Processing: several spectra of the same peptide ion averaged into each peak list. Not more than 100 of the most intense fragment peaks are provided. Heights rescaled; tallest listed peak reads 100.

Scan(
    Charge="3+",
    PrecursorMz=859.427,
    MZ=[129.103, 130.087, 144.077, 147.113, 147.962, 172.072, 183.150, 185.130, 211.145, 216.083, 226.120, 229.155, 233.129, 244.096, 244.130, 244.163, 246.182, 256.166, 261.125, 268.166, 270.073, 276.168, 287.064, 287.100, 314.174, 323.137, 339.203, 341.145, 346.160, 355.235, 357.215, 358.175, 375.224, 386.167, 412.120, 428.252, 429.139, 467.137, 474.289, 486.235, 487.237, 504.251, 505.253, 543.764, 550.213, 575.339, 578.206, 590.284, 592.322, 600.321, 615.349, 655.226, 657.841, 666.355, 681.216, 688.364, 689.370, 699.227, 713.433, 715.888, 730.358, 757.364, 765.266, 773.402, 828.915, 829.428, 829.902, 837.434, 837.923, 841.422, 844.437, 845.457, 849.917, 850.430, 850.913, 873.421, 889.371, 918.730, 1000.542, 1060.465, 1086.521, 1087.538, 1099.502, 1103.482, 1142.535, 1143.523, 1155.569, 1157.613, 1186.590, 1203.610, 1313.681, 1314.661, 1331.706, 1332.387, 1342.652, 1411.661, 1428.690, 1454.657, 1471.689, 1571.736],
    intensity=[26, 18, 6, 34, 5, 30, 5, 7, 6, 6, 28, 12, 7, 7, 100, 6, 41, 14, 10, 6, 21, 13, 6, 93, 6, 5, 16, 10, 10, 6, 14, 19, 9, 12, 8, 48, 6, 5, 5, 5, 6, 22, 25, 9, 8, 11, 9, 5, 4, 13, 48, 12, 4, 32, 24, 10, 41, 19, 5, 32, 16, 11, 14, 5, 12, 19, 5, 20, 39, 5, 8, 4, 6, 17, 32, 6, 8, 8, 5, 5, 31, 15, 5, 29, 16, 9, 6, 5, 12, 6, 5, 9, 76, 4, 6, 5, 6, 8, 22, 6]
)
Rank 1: LEQEQM[+15.9949]KQDVPSFRPGDTVEVK 99%
Mods: oxidation on M6
Calculated monoisotopic mass: 2575.2588 Da
Order taken from the database: L1-K7, S12-F13, P15-D17
Ion assignments: 1331.706 (y12) | 246.182 (y2) | 837.923 (y15^2+ 13C) | 147.113 (y1) | 715.888 (y13^2+) | 666.355 (y12^2+) | 129.103 (y1-H2O) | 837.434 (y15^2+) | 829.428 (y15-NH3^2+ 13C) | 130.087 (y1-NH3) | 730.358 (y7-NH3) | 357.215 (y3-H2O) | 229.155 (y2-NH3) | 828.915 (y15-NH3^2+) | 386.167 (int QEQ) | 575.339 (y5) | 375.224 (y3) | 1314.661 (y12-NH3) | 844.437 (y8) | 1342.652 (b11) | 1313.681 (y12-H2O) | 1411.661 (b12-H2O) | 773.402 (y14^2+) | 474.289 (y4) | 1000.542 (y9) | 657.841 (y12-NH3^2+)

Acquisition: The sample was taken from Escherichia coli. The peptide ions were fragmented by HCD.